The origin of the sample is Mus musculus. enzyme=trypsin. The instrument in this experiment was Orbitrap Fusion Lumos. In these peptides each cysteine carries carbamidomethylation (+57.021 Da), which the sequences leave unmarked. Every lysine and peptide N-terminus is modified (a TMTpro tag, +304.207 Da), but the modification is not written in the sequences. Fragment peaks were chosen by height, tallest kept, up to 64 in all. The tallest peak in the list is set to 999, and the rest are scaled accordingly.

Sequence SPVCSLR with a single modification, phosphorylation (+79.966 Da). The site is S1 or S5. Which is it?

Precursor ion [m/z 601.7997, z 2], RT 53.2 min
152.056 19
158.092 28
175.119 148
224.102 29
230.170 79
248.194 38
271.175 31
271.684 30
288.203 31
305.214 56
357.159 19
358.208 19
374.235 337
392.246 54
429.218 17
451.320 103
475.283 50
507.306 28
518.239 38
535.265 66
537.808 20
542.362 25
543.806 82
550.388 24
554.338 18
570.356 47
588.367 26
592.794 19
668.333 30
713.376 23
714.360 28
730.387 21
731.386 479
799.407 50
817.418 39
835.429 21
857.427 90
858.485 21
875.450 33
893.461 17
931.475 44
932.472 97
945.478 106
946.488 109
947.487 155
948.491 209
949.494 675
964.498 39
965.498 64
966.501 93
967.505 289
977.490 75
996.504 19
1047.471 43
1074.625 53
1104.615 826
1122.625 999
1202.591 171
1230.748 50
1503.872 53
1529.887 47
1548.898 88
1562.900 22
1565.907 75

Localization to S1 is in line with y4 at 535.265, b3 at 668.333 and y6 at 731.386; localization to S5 is not. The site of modification is S1; the peptide is S(+79.97)PVCSLR.

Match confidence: 99%
Annotation: 158.092 y1-NH3; 175.119 y1; 271.175 y2-NH3; 288.203 y2; 305.214 whole tag; 358.208 y3-NH3; 518.239 y4-NH3; 535.265 y4; 570.356 b3-H3PO4; 592.794 parent-H2O 2+; 668.333 b3; 713.376 y6-H2O; 714.360 y6-NH3; 730.387 b4-H3PO4; 731.386 y6; 817.418 b5-H3PO4; 1202.591 parent